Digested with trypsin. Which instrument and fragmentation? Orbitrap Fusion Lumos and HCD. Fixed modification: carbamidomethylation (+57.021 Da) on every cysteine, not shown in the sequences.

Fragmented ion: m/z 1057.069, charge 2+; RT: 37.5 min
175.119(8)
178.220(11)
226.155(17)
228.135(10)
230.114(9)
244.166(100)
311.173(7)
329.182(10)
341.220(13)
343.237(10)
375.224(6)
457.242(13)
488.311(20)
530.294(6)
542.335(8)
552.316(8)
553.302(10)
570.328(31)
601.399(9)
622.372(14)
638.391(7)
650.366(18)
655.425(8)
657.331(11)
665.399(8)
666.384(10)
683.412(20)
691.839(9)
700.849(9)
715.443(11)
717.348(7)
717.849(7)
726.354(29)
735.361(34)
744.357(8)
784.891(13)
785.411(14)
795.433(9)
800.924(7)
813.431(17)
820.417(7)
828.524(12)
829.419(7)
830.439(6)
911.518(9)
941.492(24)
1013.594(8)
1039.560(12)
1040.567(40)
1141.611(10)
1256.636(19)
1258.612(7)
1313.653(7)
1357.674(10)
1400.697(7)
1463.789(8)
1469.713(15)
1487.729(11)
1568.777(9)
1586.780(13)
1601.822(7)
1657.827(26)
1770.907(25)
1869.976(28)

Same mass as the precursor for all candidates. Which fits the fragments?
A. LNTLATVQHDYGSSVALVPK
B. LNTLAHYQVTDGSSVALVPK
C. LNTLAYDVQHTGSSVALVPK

Answer: B
Per candidate, the matched b and y ions number 17 for A, 23 for B and 17 for C.

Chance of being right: 0.99
Annotation: y2-H2O (226.155) | b2 (228.135) | y2 (244.166) | b3-H2O (311.173) | b3 (329.182) | y3 (343.237) | a6 (622.372) | b6 (650.366) | b12²⁺ (657.331) | b13-H2O²⁺ (691.839) | b13²⁺ (700.849) | b14-H2O²⁺ (735.361) | b14²⁺ (744.357) | b15-H2O²⁺ (784.891) | b7-H2O (795.433) | y15²⁺ (800.924) | b7 (813.431) | b16-H2O²⁺ (820.417) | b16²⁺ (829.419) | b8 (941.492) | b9 (1040.567) | b10 (1141.611) | b11 (1256.636) | b12 (1313.653) | b13 (1400.697) | y14 (1463.789) | b14-H2O (1469.713) | b14 (1487.729) | b15-H2O (1568.777) | b15 (1586.780) | b16 (1657.827) | b17 (1770.907) | b18 (1869.976)